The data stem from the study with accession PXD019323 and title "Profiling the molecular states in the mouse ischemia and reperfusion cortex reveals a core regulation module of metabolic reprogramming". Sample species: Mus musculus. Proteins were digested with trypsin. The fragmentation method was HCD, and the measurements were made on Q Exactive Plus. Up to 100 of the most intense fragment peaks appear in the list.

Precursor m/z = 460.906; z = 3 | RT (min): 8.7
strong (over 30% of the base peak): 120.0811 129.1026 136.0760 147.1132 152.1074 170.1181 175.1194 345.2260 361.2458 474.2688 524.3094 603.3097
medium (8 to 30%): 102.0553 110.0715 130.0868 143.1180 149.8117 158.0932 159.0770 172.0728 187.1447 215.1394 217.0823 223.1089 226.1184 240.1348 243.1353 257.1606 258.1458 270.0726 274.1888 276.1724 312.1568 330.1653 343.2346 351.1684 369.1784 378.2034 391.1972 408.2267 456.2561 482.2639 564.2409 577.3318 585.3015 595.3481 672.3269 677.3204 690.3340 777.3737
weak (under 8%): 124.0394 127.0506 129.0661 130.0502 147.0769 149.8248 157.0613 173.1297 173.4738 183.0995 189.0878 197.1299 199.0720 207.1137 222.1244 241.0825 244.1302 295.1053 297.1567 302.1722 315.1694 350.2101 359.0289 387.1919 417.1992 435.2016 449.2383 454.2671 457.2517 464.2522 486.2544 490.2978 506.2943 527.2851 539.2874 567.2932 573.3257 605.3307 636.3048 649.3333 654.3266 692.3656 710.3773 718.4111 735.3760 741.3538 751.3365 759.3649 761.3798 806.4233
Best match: EKELGNDAYK[hydroxyisobutyryl]K
Confidence: 0.90
Next best: none close
Modified residues: hydroxyisobutyrylation on K10
Elemental formula: C60H97N15O22
Intensity explained: 28%
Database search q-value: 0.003
Source protein: Stress-induced-phosphoprotein 1 (Stip1, Q60864)
Location: 228-238
Taxon: Mus musculus
Order not shown by the fragments: E1-K2, L4-N6
Fragment ions: y(1) = 147.1132; y(2) = 361.2458; y(3) = 524.3094; y(4) = 595.3481; y(5) = 710.3773; b(2) = 258.1458; b(3) = 387.1919; y(1)-H2O = 129.1026; y(1)-NH3 = 130.0868; y(2)-H2O = 343.2346; y(5)-H2O = 692.3656; b(2)-H2O = 240.1348; b(3)-H2O = 369.1784; b(4)-H2O = 482.2639; b(5)-H2O = 539.2874; a(1) = 102.0553; int(AYK[hydroxyisobutyryl]) = 449.2383; imm(Y) = 136.0760